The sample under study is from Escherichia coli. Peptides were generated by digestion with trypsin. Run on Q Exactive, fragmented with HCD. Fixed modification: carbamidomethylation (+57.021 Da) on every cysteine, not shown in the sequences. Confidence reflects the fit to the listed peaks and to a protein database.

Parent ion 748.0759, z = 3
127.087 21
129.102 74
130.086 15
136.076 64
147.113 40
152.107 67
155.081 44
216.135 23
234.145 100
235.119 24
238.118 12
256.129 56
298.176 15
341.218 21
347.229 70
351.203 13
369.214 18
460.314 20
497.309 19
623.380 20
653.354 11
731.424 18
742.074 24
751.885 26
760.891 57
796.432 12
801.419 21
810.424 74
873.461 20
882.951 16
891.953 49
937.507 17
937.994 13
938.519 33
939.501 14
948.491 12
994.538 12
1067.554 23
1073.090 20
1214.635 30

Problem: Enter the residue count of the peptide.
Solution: It contains 19 residues.

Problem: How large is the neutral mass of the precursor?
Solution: It is 2241.206 Da, since (m/z − 1.00728) × 3 gives that value.

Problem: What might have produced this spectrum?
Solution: PGTIKPHTK(+68.03)FESEVYILSK
Match confidence: very likely
Other possibilities: none

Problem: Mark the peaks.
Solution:
y2: 234.15
b14^2: 810.42
y1-H2O: 129.10
y3: 347.23
Y immonium: 136.08
b13^2: 760.89
b3: 256.13
b15^2: 891.95
b2: 155.08
y1: 147.11
y8: 938.52
y10: 1214.64
b13-H2O^2: 751.89
prec-H2O^3: 742.07
internal-PH: 235.12
y9: 1067.55
y2-H2O: 216.14
a2: 127.09
a4: 341.22
b14-H2O^2: 801.42
y18^2: 1073.09
y4: 460.31
y5: 623.38
y14^2: 873.46
b5: 497.31
b7: 731.42
b4: 369.21
y15^2: 937.51
b15-H2O^2: 882.95
internal-TK(+68.03): 298.18
y1-NH3: 130.09
b16-H2O^2: 939.50
b4-H2O: 351.20
b3-H2O: 238.12
b16^2: 948.49

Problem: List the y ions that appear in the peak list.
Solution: y1, y2, y3, y4, y5, y8, y9, y10, y14, y15 and y18.

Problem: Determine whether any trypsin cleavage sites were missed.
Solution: No.

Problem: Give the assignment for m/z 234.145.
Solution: The signal at m/z 234.145 is annotated y2: the last 2 residues (SK), charge 1+.